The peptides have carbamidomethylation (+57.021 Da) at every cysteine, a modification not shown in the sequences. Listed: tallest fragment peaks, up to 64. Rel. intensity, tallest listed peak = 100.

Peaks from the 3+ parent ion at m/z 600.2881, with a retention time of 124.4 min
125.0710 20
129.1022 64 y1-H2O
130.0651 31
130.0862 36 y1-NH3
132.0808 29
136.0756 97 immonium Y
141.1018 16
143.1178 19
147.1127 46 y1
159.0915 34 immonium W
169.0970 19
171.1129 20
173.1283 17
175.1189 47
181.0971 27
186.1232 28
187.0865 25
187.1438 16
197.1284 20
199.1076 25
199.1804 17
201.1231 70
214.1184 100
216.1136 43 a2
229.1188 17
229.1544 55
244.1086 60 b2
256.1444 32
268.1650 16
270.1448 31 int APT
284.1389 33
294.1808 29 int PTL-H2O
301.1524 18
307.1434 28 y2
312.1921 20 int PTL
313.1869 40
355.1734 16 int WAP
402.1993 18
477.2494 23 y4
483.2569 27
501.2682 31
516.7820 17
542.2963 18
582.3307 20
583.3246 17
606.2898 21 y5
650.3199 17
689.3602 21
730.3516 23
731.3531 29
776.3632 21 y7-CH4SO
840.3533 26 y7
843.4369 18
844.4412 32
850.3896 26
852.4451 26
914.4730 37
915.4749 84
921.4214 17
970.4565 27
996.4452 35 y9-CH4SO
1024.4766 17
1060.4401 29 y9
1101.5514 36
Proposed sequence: GWAPTLIGYSM(ox)Q(deam)GLCK
Conf.: good
Modified residues: oxidation on M11 and deamidation on Q12 | Formula: C80H123N19O24S2 | Calculated monoisotopic mass: 1797.8430 Da | Bond coverage: 7 of 15 | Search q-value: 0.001 | Source protein: Solute carrier family 25 member 3 (Slc25a3, Q8VEM8) | Taxon: Mus musculus | Measured neutral mass: 1797.842 Da | Residues whose order the peaks leave open: G1-W2, A3-I7, G8-Y9, S10-M11, G13-L14

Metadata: The sample was obtained from Mus musculus. The sample: genotype: wild type. The proteins underwent trypsin digestion. Note that the data were acquired on Q Exactive Plus with HCD fragmentation.